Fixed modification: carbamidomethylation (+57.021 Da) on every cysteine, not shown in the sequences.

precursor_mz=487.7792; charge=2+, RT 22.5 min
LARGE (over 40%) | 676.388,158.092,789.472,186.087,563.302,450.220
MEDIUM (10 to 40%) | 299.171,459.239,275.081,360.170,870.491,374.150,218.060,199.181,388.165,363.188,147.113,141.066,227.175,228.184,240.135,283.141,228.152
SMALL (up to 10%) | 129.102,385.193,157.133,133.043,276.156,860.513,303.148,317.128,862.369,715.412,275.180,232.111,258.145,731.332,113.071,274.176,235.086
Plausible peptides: {"NAILLSSEK": "99%"}
PTMs: none
Formula: C42H75N11O15
Monoisotopic mass: 973.5444 Da
Precursor error: -0.6 ppm
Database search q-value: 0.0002
Protein: Desmocollin 2 (DSC2, F6UVP2)
Species: Equus caballus
What each peak is:
129.102 y1-18
147.113 y1
158.092 a2
186.087 b2
199.181 internal IL-28
227.175 internal IL
258.145 y2-18
276.156 y2
299.171 b3
363.188 y3
450.220 y4
563.302 y5
676.388 y6
789.472 y7
860.513 y8

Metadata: Derived from Equus caballus. Ejaculates separated into seminal plasma and sperm pellet; proteins digested and analysed by Vanquish nanoLC with Orbitrap Exploris 240 in DDA mode; Sequest HT search against horse UniProt proteome, 1% FDR. Sample details: material: spermatozoa (semen pellet). The digest was prepared with trypsin. Fragmentation by HCD.